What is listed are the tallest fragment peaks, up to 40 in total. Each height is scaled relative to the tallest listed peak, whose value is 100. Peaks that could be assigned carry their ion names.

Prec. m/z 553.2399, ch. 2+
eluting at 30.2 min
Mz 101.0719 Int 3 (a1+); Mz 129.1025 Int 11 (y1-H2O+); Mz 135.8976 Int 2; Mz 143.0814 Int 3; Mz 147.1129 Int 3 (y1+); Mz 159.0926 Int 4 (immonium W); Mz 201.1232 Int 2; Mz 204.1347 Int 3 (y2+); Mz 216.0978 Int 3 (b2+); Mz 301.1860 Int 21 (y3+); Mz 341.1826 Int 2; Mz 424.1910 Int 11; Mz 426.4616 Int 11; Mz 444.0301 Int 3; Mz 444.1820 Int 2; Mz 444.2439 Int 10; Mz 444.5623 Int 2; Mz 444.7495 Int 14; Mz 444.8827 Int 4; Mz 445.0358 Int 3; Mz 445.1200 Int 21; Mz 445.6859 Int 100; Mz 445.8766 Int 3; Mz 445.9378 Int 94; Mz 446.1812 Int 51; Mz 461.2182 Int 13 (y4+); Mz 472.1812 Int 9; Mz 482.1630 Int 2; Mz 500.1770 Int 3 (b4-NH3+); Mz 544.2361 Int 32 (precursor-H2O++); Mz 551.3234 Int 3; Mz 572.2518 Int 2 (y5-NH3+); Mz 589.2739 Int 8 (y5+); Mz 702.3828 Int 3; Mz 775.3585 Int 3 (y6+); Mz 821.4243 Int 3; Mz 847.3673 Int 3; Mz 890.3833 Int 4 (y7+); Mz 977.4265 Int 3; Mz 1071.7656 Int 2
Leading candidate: QSDWQC(cam)PGK (99%)
Mass error: -0.5 ppm
Cleavages seen: 7 of 8
Protein match: Antileukoproteinase (SLPI, P03973)
Residues: 52-60
Species: Homo sapiens
Peptide ends: one end was not made by the enzyme
Stretches of unproven order: Q1-S2

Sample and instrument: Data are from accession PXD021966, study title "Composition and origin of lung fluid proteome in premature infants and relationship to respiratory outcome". In terms of species, the sample is from Homo sapiens. Experimental condition: material: tracheal aspirate; clinical group: intubated premature infant with lung injury. Proteolysis: trypsin. The instrument was Q Exactive, and the fragmentation method was HCD.